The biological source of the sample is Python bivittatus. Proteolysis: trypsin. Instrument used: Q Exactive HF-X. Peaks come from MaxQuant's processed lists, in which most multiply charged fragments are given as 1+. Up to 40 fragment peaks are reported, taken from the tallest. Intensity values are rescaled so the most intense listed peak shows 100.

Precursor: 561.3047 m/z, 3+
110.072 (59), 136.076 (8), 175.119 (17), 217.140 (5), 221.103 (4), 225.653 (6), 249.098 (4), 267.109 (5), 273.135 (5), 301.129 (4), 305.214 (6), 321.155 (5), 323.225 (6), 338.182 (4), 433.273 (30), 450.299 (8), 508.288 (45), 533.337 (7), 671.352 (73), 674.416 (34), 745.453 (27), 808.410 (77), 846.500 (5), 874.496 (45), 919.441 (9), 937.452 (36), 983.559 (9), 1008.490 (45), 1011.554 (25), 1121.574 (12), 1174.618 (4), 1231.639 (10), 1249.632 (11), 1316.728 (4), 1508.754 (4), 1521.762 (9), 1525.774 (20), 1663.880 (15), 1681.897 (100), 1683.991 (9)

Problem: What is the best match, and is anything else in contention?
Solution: (tmtpro)-QQLAEHYGLYR
ID confidence: very high, 99%

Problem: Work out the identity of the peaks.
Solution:
* 1681.90 = parent
* 808.41 = y6
* 671.35 = y5
* 110.07 = imm(H)
* 508.29 = y4
* 874.50 = b5
* 1008.49 = y8
* 937.45 = y7
* 674.42 = b3
* 433.27 = b1
* 745.45 = b4
* 1011.55 = b6
* 175.12 = y1
* 1121.57 = y9
* 1249.63 = y10
* 1231.64 = b8
* 919.44 = y7-H2O
* 983.56 = a6
* 136.08 = imm(Y)
* 533.34 = a2
* 305.21 = tag ion
* 321.16 = y2-NH3
* 273.14 = int. HY-CO
* 846.50 = a5
* 267.11 = int. EH
* 301.13 = int. HY
* 1174.62 = b7
* 249.10 = int. EH-H2O
* 338.18 = y2

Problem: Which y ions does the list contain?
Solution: y1, y2, y4, y5, y6, y7, y8, y9 and y10.

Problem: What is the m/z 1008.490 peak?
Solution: That's y8 at m/z 1008.490, in other words the last 8 residues (AEHYGLYR), charge 1+.

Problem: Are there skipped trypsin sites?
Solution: Count: 0.

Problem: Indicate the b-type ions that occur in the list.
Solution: b1, b3, b4, b5, b6, b7 and b8.